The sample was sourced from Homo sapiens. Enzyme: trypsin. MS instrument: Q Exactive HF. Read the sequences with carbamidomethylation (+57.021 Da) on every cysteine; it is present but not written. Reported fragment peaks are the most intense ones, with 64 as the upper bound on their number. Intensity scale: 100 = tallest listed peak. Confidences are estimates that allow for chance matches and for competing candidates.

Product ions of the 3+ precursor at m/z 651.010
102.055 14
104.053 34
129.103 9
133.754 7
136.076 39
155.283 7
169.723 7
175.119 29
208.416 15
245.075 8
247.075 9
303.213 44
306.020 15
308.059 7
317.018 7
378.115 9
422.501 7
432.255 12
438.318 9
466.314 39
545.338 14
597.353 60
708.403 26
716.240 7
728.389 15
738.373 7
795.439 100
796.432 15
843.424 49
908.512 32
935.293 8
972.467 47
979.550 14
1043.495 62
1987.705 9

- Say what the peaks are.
  795.439 = y6; 1043.495 = b9; 597.353 = b5; 843.424 = b7; 972.467 = b8; 303.213 = y2; 466.314 = b4; 136.076 = immonium Y; 104.053 = immonium M; 908.512 = y7; 175.119 = y1; 708.403 = y5; 728.389 = b6; 102.055 = immonium E; 545.338 = y4; 979.550 = y8; 432.255 = y3; 378.115 = int MMD; 247.075 = int MD; 438.318 = a4; 245.075 = int DE

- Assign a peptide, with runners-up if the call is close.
  RLPVMMDEALSYLEKR (prob. 0.99)

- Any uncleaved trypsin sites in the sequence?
  missed=2; after R1 and K15.